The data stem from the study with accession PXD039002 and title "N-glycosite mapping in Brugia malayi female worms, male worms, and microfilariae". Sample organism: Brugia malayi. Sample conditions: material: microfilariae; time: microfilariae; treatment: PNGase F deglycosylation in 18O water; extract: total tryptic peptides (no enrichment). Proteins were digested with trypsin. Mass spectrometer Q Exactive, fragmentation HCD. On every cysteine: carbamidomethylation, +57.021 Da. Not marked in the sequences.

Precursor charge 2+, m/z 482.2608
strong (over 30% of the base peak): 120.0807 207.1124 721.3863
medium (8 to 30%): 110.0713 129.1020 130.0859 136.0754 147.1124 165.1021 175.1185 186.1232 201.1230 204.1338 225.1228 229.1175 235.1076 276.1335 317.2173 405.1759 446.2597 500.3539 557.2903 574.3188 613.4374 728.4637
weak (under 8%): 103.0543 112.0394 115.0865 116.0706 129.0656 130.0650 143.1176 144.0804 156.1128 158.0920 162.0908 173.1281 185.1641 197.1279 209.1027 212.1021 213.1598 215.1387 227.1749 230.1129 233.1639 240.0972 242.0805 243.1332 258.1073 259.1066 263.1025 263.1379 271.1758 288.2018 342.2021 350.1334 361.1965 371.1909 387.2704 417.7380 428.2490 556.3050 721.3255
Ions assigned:
147.1124,y1 +K
204.1338,y2 +G
317.2173,y3 +I
446.2597,y4 +E
574.3188,y5 +Q
721.3863,y6 +F
361.1965,y6++
417.7380,y7++ +I
243.1332,b2 +[+42.0106]-SI
129.1020,y1-H2O
130.0859,y1-NH3
186.1232,y2-H2O
428.2490,y4-H2O
556.3050,y5-H2O
557.2903,y5-NH3
225.1228,b2-H2O
215.1387,a2
230.1129,int QE-CO
240.0972,int QE-H2O
258.1073,int QE
276.1335,int FQ
371.1909,int QEI
405.1759,int FQE
120.0807,immonium F
Ranking:
1. [+42.0106]-SIFQEIGK (confidence 99%)
Molecular formula: C44H70N10O14 | Calculated monoisotopic mass: 962.5073 Da | Precursor mass error: -0.3 ppm | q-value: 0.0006 | Organism: Brugia malayi | Residues whose order the peaks leave open: none
Probable co-eluting peptide: SFDLLVLR [z=2] - y1 175.1185, b2 235.1076, y2 288.2018, b3 350.1334, y3 387.2704, y4 500.3539, y5 613.4374, y6 728.4637